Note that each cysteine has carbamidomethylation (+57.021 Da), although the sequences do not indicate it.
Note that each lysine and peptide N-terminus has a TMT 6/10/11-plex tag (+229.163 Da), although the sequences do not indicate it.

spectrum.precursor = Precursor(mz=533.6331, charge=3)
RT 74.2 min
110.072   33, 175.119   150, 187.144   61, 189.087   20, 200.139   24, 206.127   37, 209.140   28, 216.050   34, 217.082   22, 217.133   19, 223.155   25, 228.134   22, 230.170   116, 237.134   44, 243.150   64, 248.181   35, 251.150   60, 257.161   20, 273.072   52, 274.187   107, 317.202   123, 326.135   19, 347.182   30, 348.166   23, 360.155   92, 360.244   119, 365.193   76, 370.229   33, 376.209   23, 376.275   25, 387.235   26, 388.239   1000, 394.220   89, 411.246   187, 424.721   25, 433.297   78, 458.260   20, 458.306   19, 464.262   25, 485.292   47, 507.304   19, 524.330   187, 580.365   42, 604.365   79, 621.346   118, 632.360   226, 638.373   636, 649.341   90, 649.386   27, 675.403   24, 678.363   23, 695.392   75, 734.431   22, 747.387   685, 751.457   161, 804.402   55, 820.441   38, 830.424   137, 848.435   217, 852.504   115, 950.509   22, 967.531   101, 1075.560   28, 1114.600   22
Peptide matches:
1) SAPFDTINLHVR, probability 99%
Modifications: only the fixed ones; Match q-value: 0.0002; Protein: Sucrase-isomaltase, intestinal (Sis, F8VQM5); Position in protein: 1666-1677; Observed mass: 1597.877 Da; Order not shown by the fragments: none
Fragment ions: y1+ (175.119) | y2+ (274.187) | y3+ (411.246) | y3++ (206.127) | y4+ (524.330) | y5+ (638.373) | y6+ (751.457) | y7+ (852.504) | y8+ (967.531) | y9+ (1114.600) | b1+ (317.202) | b2+ (388.239) | b3+ (485.292) | b4+ (632.360) | b5+ (747.387) | b6+ (848.435) | b8+ (1075.560) | y2-NH3+ (257.161) | y3-NH3+ (394.220) | y4-NH3+ (507.304) | y5-NH3+ (621.346) | y6-NH3+ (734.431) | y8-NH3+ (950.509) | b2-H2O+ (370.229) | b6-H2O+ (830.424) | a2+ (360.244) | a4+ (604.365) | a6+ (820.441) | internal DT-CO (189.087) | internal IN-CO (200.139) | internal HV-CO (209.140) | internal DT (217.082) | internal LH-CO (223.155) | internal IN (228.134) | internal HV (237.134) | internal LH (251.150) | internal PFD (360.155) | internal NLH (365.193) | internal NLHV (464.262) | immonium H (110.072) | whole tag (230.170)

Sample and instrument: Biological source: Mus musculus. Sample details: material: jejunal tissue. Digest: trypsin. The instrument was Orbitrap Fusion Lumos, and the fragmentation method was HCD.